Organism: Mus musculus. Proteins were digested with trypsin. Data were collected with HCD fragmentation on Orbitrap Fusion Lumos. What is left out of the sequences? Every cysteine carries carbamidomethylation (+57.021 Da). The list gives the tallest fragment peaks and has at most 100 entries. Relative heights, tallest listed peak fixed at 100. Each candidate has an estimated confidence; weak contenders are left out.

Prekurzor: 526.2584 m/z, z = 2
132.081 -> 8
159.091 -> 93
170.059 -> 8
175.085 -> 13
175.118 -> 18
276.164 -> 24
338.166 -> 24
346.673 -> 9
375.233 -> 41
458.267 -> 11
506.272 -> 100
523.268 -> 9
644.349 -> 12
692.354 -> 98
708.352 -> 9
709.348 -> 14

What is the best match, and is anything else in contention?
(ac)-MVSWMISR
Match confidence: very likely

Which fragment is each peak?
175.118 y1
375.233 y3
506.272 y4
692.354 y5
338.166 y5-NH3^2+
159.091 Imm-W

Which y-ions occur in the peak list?
y1, y3, y4 and y5.

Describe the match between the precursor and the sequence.
The m/z calculates to 526.2568, so the error is +3.0 ppm.